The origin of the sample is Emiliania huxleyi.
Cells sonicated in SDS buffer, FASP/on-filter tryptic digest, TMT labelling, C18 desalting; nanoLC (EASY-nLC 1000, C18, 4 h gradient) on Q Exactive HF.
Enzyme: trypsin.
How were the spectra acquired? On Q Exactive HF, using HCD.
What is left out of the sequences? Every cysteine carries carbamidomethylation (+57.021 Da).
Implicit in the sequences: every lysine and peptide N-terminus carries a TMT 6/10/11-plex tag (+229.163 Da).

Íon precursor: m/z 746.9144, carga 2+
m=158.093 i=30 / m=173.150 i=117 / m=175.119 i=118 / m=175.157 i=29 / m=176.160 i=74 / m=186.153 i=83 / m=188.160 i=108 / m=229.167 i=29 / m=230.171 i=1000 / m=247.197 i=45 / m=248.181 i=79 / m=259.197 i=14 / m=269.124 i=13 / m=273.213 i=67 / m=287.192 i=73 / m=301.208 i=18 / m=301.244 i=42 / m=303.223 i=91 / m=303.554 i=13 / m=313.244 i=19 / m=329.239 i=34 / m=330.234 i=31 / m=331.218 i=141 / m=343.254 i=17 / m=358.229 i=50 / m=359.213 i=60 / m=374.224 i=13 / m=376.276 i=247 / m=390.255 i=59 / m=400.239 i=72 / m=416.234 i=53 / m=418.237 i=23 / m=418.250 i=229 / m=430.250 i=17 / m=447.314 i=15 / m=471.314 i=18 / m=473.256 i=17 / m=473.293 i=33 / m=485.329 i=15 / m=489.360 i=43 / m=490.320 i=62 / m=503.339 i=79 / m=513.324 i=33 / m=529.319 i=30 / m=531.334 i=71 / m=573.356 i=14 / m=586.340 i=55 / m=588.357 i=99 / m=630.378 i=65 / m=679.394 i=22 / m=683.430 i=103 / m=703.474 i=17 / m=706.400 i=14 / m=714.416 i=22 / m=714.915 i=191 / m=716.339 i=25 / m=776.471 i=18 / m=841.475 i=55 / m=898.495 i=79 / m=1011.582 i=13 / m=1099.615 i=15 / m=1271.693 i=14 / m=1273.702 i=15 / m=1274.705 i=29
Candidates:
- TSLGPNGM[Oxidation]NK, 99%
Modifications: oxidation on M8; Elemental formula: C57[13C]8H111N15[15N]2O20S; Precursor mass error: +1.4 ppm; Bond coverage: 6 of 9; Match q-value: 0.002; Protein match: CCT-theta (EMIHUDRAFT_109999, R1FNH9); Location: 46-55; Measured neutral mass: 1491.814 Da; Order not fixed by the main ion series: P5-M8
Peak annotations:
m=158.093 i=30 none / m=173.150 i=117 none / m=175.119 i=118 none / m=175.157 i=29 none / m=176.160 i=74 none / m=186.153 i=83 none / m=188.160 i=108 none / m=229.167 i=29 none / m=230.171 i=1000 cleaved tag / m=247.197 i=45 none / m=248.181 i=79 none / m=259.197 i=14 none / m=269.124 i=13 int(GPN) / m=273.213 i=67 none / m=287.192 i=73 none / m=301.208 i=18 none / m=301.244 i=42 none / m=303.223 i=91 a1 / m=303.554 i=13 none / m=313.244 i=19 none / m=329.239 i=34 none / m=330.234 i=31 none / m=331.218 i=141 b1 / m=343.254 i=17 none / m=358.229 i=50 none / m=359.213 i=60 none / m=374.224 i=13 none / m=376.276 i=247 y1 / m=390.255 i=59 a2 / m=400.239 i=72 b2-H2O / m=416.234 i=53 none / m=418.237 i=23 none / m=418.250 i=229 b2 / m=430.250 i=17 none / m=447.314 i=15 none / m=471.314 i=18 none / m=473.256 i=17 none / m=473.293 i=33 y2-NH3 / m=485.329 i=15 none / m=489.360 i=43 none / m=490.320 i=62 y2 / m=503.339 i=79 a3 / m=513.324 i=33 b3-H2O / m=529.319 i=30 none / m=531.334 i=71 b3 / m=573.356 i=14 y3-CH4SO / m=586.340 i=55 none / m=588.357 i=99 b4 / m=630.378 i=65 y4-CH4SO / m=679.394 i=22 none / m=683.430 i=103 none / m=703.474 i=17 none / m=706.400 i=14 none / m=714.416 i=22 none / m=714.915 i=191 prec-CH4SO 2+ / m=716.339 i=25 none / m=776.471 i=18 none / m=841.475 i=55 y6-CH4SO / m=898.495 i=79 y7-CH4SO / m=1011.582 i=13 y8-CH4SO / m=1099.615 i=15 none / m=1271.693 i=14 none / m=1273.702 i=15 none / m=1274.705 i=29 none